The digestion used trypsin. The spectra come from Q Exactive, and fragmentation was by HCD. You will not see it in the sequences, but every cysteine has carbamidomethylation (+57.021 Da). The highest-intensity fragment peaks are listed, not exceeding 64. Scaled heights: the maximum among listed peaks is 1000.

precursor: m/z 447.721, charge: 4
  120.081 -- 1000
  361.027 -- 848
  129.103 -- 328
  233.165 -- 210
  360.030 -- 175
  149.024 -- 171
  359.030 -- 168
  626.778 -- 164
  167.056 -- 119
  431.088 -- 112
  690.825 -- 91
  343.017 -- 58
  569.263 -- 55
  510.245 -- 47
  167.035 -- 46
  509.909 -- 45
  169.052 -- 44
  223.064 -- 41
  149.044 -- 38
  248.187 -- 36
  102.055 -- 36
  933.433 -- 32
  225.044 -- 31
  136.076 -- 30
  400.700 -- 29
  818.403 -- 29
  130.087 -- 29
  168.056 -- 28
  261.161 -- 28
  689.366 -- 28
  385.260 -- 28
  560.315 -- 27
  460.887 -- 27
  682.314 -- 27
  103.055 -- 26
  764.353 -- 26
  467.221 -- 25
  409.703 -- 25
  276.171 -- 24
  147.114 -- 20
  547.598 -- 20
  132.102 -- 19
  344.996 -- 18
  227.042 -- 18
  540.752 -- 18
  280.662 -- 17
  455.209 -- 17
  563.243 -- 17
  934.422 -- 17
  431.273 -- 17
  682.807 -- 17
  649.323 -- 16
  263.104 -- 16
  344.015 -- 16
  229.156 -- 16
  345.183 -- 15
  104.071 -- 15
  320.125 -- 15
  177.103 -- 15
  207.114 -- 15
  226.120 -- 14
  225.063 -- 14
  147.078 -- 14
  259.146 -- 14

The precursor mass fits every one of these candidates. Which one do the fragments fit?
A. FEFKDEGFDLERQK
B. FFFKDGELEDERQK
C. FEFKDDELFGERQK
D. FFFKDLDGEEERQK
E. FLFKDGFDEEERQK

E, namely FLFKDGFDEEERQK.

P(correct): 0.99
Ions assigned:
- 147.114: y1
- 431.273: y3
- 560.315: y4
- 280.662: y4(2+)
- 689.366: y5
- 345.183: y5(2+)
- 818.403: y6
- 409.703: y6(2+)
- 933.433: y7
- 467.221: y7(2+)
- 540.752: y8(2+)
- 569.263: y9(2+)
- 626.778: y10(2+)
- 690.825: y11(2+)
- 460.887: y11(3+)
- 764.353: y12(2+)
- 509.909: y12(3+)
- 547.598: y13(3+)
- 261.161: b2
- 129.103: y1-H2O
- 130.087: y1-NH3
- 400.700: y6-H2O(2+)
- 682.314: y11-NH3(2+)
- 233.165: a2
- 263.104: int FD
- 276.171: int FK
- 320.125: int DGF
- 102.055: imm. E
- 120.081: imm. F
- 510.245: y12(3+) iso1